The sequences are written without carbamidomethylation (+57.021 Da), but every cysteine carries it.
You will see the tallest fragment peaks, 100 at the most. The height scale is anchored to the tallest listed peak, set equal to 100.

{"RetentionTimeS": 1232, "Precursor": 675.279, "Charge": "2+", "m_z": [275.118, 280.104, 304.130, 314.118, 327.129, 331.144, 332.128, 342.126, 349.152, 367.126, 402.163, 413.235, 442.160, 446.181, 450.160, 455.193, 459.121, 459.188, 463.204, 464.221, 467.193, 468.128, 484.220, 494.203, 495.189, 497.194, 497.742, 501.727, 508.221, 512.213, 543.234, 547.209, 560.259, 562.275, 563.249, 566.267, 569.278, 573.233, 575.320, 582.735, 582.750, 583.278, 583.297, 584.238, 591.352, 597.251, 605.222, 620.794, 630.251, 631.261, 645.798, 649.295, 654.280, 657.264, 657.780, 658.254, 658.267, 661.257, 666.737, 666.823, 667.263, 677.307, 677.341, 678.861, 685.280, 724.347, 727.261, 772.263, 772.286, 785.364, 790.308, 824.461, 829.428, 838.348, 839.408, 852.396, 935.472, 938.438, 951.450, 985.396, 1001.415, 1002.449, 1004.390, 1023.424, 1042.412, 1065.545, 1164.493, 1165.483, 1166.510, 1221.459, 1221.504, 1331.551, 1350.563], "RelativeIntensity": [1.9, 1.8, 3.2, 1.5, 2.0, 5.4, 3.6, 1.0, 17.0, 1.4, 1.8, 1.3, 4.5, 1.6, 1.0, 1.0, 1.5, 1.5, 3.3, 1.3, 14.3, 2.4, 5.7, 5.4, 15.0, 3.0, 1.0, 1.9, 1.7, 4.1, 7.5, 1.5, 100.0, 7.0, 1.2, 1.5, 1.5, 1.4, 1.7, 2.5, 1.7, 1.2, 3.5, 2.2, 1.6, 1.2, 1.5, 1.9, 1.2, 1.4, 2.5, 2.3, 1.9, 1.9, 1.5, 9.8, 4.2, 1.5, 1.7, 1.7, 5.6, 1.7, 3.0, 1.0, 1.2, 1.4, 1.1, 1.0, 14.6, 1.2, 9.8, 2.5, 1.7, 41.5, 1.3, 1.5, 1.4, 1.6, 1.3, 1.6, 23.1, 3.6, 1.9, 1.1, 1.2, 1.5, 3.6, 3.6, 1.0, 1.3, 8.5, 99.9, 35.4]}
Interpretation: QGYYYDPCQR - 99%
Theoretical neutral mass: 1348.5506 Da; Matched intensity: 52%; Bond coverage: 6 of 9; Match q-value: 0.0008; Organism: Caulobacter vibrioides; Precursor neutral mass: 1348.543 Da; Order not fixed by the main ion series: Y5-D6, C8-R10
Annotated peaks: 463.20 y3; 560.26 y4; 838.35 y6; 1001.42 y7; 1164.49 y8; 582.74 y8++; 1221.50 y9; 349.15 b3; 512.21 b4; 790.31 b6; 446.18 y3-NH3; 543.23 y4-NH3; 658.27 y5-NH3; 331.14 b3-H2O; 332.13 b3-NH3; 494.20 b4-H2O; 495.19 b4-NH3; 657.26 b5-H2O; 658.25 b5-NH3; 772.29 b6-H2O; 484.22 a4; 442.16 internal YYD; 605.22 internal YYYD

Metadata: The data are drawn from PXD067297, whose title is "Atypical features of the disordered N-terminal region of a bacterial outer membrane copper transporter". Organism(s): Caulobacter vibrioides NA1000. The sample: strain: NA1000; medium: PYE. enzyme=trypsin. What were the spectra measured on? timsTOF Pro.